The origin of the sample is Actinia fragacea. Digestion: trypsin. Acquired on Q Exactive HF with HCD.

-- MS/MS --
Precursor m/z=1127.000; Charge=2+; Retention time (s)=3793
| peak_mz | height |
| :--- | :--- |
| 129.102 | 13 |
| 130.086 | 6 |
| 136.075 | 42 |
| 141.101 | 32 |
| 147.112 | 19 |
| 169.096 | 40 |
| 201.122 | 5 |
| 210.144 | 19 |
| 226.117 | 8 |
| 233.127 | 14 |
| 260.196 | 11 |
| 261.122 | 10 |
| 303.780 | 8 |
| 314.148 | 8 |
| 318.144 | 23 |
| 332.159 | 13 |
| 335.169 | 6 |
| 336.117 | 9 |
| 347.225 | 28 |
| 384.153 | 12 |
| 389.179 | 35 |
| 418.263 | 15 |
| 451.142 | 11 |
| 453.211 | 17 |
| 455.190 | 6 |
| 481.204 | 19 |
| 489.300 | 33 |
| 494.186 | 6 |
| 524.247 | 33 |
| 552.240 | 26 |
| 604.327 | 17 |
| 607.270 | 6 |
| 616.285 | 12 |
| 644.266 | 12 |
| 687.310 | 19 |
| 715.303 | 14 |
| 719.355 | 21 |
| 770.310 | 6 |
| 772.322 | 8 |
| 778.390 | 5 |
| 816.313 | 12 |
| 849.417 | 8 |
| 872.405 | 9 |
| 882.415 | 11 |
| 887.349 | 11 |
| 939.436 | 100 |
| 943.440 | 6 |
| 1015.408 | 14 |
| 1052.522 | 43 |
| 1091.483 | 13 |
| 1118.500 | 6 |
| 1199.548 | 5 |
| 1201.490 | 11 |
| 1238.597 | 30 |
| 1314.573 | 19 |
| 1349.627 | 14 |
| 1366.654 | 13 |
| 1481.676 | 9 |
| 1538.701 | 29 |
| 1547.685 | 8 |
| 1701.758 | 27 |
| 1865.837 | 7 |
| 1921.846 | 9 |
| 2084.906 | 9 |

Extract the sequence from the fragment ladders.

The precursor is at m/z 1127.000, its charge is 2+, and its neutral mass is 2251.985 Da.

The y ions, taken from the C-terminus, build up from water plus a proton (19.018):
y1 147.112: +128.094 = K
y2 260.196: +113.084 = L/I
y3 347.225: +87.029 = S
y4 418.263: +71.038 = A
y5 489.300: +71.037 = A
y6 604.327: +115.027 = D
y7 719.355: +115.028 = D
y8 882.415: +163.060 = Y
y9 939.436: +57.021 = G
y10 1052.522: +113.086 = L/I
y11 1238.597: +186.075 = W
y12 1366.654: +128.057 = Q
y13 1481.676: +115.022 = D
y14 1538.701: +57.025 = G
y15 1701.758: +163.057 = Y
y17 1921.846: +220.088 = a gap that fits G + Y (order open)
y18 2084.906: +163.060 = Y
Final y -> MH+: 168.09 = a gap that fits A + P (order open)

The b series goes from the N-terminus, and its starting value is a proton (1.007):
b2 169.096: +168.089 = a gap that fits A + P (order open)
b3 332.159: +163.063 = Y
b4 389.179: +57.020 = G
b5 552.240: +163.061 = Y
b6 715.303: +163.063 = Y
b7 772.322: +57.019 = G
b8 887.349: +115.027 = D
b9 1015.408: +128.059 = Q
b10 1201.490: +186.082 = W
b11 1314.573: +113.083 = L/I

These steps get as far as [gap 168.089]YGYYGDQWLGYDDAASLK, leaving the gaps open. Mass does not tell L from I, so L stands for either.

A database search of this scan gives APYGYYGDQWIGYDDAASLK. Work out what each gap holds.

Gap 168.089 -> AP (168.090)
The peptide's calculated mass is 2252.006 Da.

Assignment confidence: probable
Peak annotations: y1-H2O+ = 129.102 | y1-NH3+ = 130.086 | Y immonium = 136.075 | a2+ = 141.101 | y1+ = 147.112 | b2+ = 169.096 | internal SL = 201.122 | internal PY-CO = 233.127 | y2+ = 260.196 | internal PY = 261.122 | b3-H2O+ = 314.148 | internal PYG = 318.144 | b3+ = 332.159 | internal YGD = 336.117 | y3+ = 347.225 | internal YGY = 384.153 | b4+ = 389.179 | y4+ = 418.263 | internal GYDD = 451.142 | internal PYGY = 481.204 | y5+ = 489.300 | a5+ = 524.247 | b5+ = 552.240 | y6+ = 604.327 | internal PYGYY = 644.266 | a6+ = 687.310 | b6+ = 715.303 | y7+ = 719.355 | b7+ = 772.322 | y8+ = 882.415 | b8+ = 887.349 | y9+ = 939.436 | b9+ = 1015.408 | y10+ = 1052.522 | y19++ = 1091.483 | b10+ = 1201.490 | y11+ = 1238.597 | b11+ = 1314.573 | y12-NH3+ = 1349.627 | y12+ = 1366.654 | y13+ = 1481.676 | y14+ = 1538.701 | y15+ = 1701.758 | y17+ = 1921.846 | y18+ = 2084.906